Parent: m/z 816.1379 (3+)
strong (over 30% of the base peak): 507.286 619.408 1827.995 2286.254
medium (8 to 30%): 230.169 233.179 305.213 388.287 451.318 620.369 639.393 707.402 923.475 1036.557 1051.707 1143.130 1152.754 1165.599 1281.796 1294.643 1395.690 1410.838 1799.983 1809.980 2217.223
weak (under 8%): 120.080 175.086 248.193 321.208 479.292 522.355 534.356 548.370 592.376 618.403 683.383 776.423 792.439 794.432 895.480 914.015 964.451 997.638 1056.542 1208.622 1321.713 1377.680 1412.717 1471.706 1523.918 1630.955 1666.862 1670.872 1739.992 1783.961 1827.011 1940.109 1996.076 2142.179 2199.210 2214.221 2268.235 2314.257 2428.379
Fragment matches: 451.32 y1; 522.36 y2; 619.41 y3; 1051.71 y4; 1152.75 y5; 1281.80 y6; 1410.84 y7; 1523.92 y8; 1739.99 y10; 1827.01 y11; 914.02 y11++; 1940.11 y12; 507.29 b1; 620.37 b2; 707.40 b3; 794.43 b4; 923.48 b5; 1036.56 b6; 1165.60 b7; 1294.64 b8; 1395.69 b9; 1828.00 b10; 1996.08 b12; 776.42 b4-H2O; 1377.68 b9-H2O; 1809.98 b10-H2O; 479.29 a1; 592.38 a2; 895.48 a5; 1799.98 a10; 534.36 int(TK(tmtpro)); 792.44 int(EETK(tmtpro)); 305.21 whole tag
Interpretation: (tmtpro)-W(ox)LSSEIEETK(tmtpro)PAK(tmtpro)
Estimated probability: 0.90
PTMs: a TMTpro tag on the N-terminus, oxidation on W1, a TMTpro tag on K10 and a TMTpro tag on K13; Elemental formula: C92[13C]21H183N19[15N]6O33; Theoretical neutral mass: 2445.3937 Da; Error: -0.7 ppm; Share of listed intensity explained: 68%; Cleavages seen: 12 of 12; Observed mass: 2445.392 Da; Order taken from the database: none

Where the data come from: The sample material stems from Mus musculus. Sample details: strain: C57BL/6J; genotype: wild type; mixed in run: ages 6, 15, 24 and 30 months. The peptides come from proteins digested with trypsin. Run on Orbitrap Fusion Lumos.